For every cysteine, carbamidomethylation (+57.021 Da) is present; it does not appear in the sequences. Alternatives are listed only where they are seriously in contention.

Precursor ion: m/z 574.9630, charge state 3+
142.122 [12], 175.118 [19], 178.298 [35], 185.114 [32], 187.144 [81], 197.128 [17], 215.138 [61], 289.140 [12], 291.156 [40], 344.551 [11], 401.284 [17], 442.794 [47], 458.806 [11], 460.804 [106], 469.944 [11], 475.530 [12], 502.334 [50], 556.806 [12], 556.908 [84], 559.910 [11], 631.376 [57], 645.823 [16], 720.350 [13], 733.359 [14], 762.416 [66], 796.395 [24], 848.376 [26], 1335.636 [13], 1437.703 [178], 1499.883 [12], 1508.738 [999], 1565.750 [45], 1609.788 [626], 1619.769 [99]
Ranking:
- LTAFEYTIMETLIR + a sodium ion in place of a proton (+21.982 Da) (site open) (prob. 90%)
Precursor neutral mass: 1721.867 Da
Peak annotations:
mz,ion
175.12,y1
187.14,a2
197.13,b2-H2O
215.14,b2
401.28,y3
502.33,y4
631.38,y5
645.82,y10++
762.42,y6
796.40,y13-H2O++
848.38,b7
1437.70,y11
1508.74,y12
1609.79,y13

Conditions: The protease used was trypsin. Measurements were performed with Orbitrap Fusion Lumos as the instrument. Peaks come from MaxQuant's processed lists, in which most multiply charged fragments are given as 1+.